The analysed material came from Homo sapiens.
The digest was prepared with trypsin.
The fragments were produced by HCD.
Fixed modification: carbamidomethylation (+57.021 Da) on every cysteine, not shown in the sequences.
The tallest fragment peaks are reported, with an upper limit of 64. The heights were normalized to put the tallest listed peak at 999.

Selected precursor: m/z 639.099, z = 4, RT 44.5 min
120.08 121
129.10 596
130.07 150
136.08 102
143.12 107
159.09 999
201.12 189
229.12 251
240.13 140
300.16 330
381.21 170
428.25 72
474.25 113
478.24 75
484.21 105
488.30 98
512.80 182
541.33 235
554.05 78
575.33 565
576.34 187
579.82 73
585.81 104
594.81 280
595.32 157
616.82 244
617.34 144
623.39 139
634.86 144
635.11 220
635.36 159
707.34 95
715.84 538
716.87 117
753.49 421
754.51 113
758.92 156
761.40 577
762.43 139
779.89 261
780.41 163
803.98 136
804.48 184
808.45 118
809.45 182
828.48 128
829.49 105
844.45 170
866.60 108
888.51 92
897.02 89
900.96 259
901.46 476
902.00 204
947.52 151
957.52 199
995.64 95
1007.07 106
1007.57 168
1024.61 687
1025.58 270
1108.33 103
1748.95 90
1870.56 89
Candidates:
1) KGEILVIIEKPEEQWWSARNK | strong, 90%
Mods: none | Monoisotopic mass: 2552.3751 Da | Bond coverage: 9 of 20 | Protein: Crk-like protein (CRKL, P46109) | Location: 146-166 | Neutral mass: 2552.367 Da
Fragment matches: 129.10 = y1-H2O, 159.09 = imm W, 300.16 = internal GEI, 381.21 = y6 2+, 428.25 = b4, 474.25 = y7 2+, 488.30 = y4, 541.33 = b5, 575.33 = y5, 634.86 = precursor-NH3 4+, 635.11 = precursor-NH3 4+ isotope, 635.36 = precursor-NH3 4+ 2nd isotope, 707.34 = y11-NH3 2+, 715.84 = y11 2+, 753.49 = b7, 761.40 = y6, 779.89 = y12 2+, 900.96 = y14 2+, 901.46 = y14 2+ isotope